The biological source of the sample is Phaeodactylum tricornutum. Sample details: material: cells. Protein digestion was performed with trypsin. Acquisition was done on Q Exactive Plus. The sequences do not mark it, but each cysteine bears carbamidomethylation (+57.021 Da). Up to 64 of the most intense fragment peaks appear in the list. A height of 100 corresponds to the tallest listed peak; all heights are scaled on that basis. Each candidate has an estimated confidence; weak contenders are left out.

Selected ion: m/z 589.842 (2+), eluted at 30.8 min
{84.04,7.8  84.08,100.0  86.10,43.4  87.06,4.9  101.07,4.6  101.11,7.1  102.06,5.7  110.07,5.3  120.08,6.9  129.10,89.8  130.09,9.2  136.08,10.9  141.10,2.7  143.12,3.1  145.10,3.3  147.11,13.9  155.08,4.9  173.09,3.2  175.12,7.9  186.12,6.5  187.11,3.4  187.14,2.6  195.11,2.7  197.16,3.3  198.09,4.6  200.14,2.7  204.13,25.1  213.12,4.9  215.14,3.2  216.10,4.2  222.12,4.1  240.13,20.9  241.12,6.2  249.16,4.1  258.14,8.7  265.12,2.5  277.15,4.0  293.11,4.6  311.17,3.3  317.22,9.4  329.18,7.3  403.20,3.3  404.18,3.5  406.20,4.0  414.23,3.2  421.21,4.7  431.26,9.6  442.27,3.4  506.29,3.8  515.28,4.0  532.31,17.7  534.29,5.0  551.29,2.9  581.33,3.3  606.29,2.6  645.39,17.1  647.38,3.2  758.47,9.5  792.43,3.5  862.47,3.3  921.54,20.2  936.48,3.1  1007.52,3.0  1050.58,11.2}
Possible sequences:
#1 KEYILTNLGK (confidence 99%)
PTMs: none
Chemical formula: C54H91N13O16
Calculated monoisotopic mass: 1177.6707 Da
Bond coverage: 9 of 9
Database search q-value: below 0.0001
Protein match: ATP synthase subunit b', chloroplastic (atpF2, A0T0E8)
Taxon: Phaeodactylum tricornutum
Residues the ladder does not order: none
Assigned peaks:
84.04	imm(E-H2O)
84.08	imm(K-NH3)
86.10	imm(L/I)
87.06	imm(N)
101.11	a1
102.06	imm(E)
129.10	y1-H2O
130.09	y1-NH3
136.08	imm(Y)
147.11	y1
186.12	y2-H2O
187.11	y2-NH3
187.14	int. LT-CO
198.09	int. TN-H2O
204.13	y2
215.14	int. LT
216.10	int. TN
240.13	b2-H2O
241.12	b2-NH3
249.16	int. YI-CO
258.14	b2
265.12	int. EY-CO
277.15	int. YI
293.11	int. EY
311.17	int. LTN-H2O
317.22	y3
329.18	int. LTN
403.20	b3-H2O
404.18	b3-NH3
406.20	int. EYI
421.21	b3
431.26	y4
442.27	int. ILTN
506.29	a4
515.28	y5-NH3
532.31	y5
534.29	b4
581.33	precursor-NH3²⁺
645.39	y6
647.38	b5
758.47	y7
862.47	b7
921.54	y8
1050.58	y9